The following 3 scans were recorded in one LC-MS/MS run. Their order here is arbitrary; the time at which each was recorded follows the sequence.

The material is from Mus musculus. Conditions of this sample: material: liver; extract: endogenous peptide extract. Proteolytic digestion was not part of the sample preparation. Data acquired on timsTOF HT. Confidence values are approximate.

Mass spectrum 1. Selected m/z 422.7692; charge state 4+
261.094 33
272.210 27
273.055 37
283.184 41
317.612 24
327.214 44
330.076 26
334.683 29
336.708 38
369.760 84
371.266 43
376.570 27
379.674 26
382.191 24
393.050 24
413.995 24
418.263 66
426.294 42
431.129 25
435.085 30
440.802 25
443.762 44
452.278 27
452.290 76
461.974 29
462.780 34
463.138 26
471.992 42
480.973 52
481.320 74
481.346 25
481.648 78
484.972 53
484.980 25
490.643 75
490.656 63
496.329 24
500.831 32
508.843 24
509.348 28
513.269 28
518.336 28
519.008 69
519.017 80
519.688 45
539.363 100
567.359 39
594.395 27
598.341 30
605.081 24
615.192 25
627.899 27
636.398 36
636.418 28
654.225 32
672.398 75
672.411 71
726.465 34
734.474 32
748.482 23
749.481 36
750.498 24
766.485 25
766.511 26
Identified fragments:
672.398 → y6
336.708 → y6^2
766.485 → y13^2
426.294 → b3 +RRL
327.214 → b5^2 +VQ
766.511 → b6 +I
452.290 → b7^2 +H
490.643 → b12^3
636.398 → b5-NH3
748.482 → b6-H2O
749.481 → b6-NH3
726.465 → b12-H2O^2
418.263 → precursor-H2O^4
Call: RRLVQIHIPRLSIS (99%)
Eluted at 29.7 min

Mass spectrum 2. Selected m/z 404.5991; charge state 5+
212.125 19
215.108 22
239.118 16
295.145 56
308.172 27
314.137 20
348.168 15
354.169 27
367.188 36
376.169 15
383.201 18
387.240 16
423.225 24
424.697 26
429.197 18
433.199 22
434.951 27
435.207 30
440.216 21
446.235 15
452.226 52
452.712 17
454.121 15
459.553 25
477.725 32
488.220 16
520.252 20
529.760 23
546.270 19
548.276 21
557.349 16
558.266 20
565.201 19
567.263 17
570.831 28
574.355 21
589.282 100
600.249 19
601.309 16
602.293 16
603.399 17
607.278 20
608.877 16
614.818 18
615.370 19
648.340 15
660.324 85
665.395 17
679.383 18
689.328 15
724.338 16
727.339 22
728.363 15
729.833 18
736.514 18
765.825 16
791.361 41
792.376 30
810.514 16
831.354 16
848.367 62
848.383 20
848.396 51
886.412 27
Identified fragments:
452.226 → y3 +NYR
589.282 → y4 +H
295.145 → y4^2
660.324 → y5 +A
791.361 → y6 +M
848.383 → y7 +G
424.697 → y7^2
459.553 → y11^3
308.172 → b3 +LGH
546.270 → b5 +HT
529.760 → b9^2
614.818 → b11^2 +LG
435.207 → y3-NH3
831.354 → y7-NH3
376.169 → int(PFM)
Call: LGHHTPFMHLGMAHNYR (99%)
Eluted at 16.2 min

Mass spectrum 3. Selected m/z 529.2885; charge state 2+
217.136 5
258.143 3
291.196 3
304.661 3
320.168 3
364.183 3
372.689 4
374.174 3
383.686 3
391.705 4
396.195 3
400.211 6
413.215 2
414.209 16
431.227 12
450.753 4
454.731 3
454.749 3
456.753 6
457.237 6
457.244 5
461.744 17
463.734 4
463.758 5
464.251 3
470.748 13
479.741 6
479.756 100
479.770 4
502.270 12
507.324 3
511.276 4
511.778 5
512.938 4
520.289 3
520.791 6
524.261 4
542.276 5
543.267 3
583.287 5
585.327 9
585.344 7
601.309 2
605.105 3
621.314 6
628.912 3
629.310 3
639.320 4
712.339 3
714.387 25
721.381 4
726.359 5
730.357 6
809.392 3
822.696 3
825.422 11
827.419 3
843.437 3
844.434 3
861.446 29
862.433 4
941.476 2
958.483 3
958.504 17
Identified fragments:
457.237 → y4
585.327 → y5 +K
714.387 → y6 +E
861.446 → y7 +F
431.227 → y7^2
958.504 → y8 +P
479.756 → y8^2
825.422 → b7
413.215 → b7^2
463.734 → b8^2 +T
843.437 → y7-H2O
844.434 → y7-NH3
941.476 → y8-NH3
470.748 → y8-H2O^2
454.731 → b8-H2O^2
520.289 → precursor-H2O^2
258.143 → int(EK)
639.320 → int(PFEKH)
726.359 → int(PFEKHS)
Call: VPFEKHSTL (99%)
Eluted at 13.2 min